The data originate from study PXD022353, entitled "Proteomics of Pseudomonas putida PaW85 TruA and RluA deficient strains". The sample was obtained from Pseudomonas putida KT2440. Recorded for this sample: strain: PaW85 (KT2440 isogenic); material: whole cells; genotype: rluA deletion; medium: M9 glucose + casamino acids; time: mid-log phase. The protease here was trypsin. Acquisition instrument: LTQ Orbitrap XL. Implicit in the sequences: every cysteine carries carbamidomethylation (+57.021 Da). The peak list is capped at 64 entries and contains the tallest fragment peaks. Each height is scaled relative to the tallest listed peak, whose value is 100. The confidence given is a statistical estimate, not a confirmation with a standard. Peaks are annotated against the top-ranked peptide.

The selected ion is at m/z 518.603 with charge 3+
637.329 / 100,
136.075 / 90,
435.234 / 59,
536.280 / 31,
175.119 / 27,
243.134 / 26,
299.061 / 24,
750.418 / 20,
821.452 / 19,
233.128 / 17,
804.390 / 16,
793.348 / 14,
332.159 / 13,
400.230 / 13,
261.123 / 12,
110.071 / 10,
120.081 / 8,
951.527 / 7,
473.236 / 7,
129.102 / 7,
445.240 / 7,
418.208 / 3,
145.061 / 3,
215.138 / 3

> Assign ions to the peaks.
175.12 = y1 | 435.23 = y3 | 536.28 = y4 | 637.33 = y5 | 750.42 = y6 | 821.45 = y7 | 145.06 = b2 | 473.24 = b5 | 804.39 = b8 | 418.21 = y3-17 | 445.24 = a5 | 215.14 = internal IT | 233.13 = internal PY-28 | 261.12 = internal PY | 332.16 = internal PYA | 136.08 = imm Y

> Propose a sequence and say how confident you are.
#1 SGSQLPYAITTPYR (99%)

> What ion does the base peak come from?
The identity of the m/z 637.329 peak is y5: the last 5 residues (TTPYR), charge 1+.